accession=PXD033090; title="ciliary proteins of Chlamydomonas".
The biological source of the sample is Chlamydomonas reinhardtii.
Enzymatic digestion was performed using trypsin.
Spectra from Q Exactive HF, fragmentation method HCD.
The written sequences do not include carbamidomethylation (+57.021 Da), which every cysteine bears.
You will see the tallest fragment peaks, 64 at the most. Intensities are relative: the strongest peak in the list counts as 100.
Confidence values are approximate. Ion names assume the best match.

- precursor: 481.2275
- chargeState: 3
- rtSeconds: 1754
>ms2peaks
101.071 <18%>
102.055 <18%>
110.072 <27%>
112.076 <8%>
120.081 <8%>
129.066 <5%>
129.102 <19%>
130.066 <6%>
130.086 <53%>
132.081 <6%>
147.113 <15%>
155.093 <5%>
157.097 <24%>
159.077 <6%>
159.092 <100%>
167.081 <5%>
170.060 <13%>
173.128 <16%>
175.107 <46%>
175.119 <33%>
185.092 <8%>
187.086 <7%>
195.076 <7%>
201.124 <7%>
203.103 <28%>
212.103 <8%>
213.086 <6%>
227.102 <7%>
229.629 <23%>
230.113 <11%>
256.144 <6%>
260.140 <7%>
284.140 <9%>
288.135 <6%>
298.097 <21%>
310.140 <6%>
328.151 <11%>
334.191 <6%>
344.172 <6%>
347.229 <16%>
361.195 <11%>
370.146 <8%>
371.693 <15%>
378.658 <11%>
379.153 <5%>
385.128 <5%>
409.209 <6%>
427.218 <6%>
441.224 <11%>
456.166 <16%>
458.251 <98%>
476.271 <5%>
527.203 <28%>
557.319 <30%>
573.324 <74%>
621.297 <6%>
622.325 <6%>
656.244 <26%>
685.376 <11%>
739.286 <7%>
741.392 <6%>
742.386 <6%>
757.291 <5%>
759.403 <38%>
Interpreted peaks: y1 175.119, y2 361.195, y3 458.251, y3++ 229.629, y4 557.319, y5 685.376, b2 298.097, b3 385.128, b4 456.166, b5 527.203, b6 656.244, b7 757.291, b7++ 379.153, y2-NH3 344.172, y3-NH3 441.224, b7-H2O 739.286, b7-H2O++ 370.146, internal SA 159.077, internal TQ-H2O 212.103, internal TQ 230.113, internal PW-CO 256.144, internal PW 284.140, Imm-Q 101.071, Imm-E 102.055, Imm-H 110.072, Imm-W 159.092
Likeliest peptide: HCSAAETQVPWR (prob. 99%)
Chemical formula: C61H92N20O19S; Precursor mass error: +2.7 ppm; Matched intensity: 51%; Bond coverage: 10 of 11; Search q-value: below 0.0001; Protein: SAM domain-containing protein (CHLRE_16g687966v5, A0A2K3CW66); Protein's organism: Chlamydomonas reinhardtii; Observed mass: 1440.661 Da; Stretches of unproven order: H1-C2